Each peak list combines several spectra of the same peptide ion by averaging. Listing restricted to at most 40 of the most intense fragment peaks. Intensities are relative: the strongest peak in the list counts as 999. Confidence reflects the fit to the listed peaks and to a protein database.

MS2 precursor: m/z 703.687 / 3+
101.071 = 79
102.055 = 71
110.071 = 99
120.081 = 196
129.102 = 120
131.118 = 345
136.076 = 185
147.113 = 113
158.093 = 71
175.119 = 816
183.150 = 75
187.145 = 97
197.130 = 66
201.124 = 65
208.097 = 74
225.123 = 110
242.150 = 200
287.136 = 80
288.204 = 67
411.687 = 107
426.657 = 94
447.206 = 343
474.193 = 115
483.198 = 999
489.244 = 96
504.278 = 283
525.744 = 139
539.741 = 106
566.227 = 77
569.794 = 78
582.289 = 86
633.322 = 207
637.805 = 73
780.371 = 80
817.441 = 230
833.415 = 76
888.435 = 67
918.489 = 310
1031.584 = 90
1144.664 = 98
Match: LQESGSPIDLITLAESLER, carrying a potassium ion in place of a proton (+37.956 Da) at an undetermined site
Reliability: 90%
Organism: Escherichia coli
Peak identities: {"175.12": "y1", "504.28": "y4", "633.32": "y5", "817.44": "y7", "918.49": "y8", "1031.58": "y9", "1144.66": "y10", "242.15": "b2", "158.09": "y1-NH3", "287.14": "y2-NH3", "225.12": "b2-NH3", "101.07": "Q immonium", "102.06": "E immonium"}

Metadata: Sample origin: Escherichia coli. Fragmentation was done with HCD.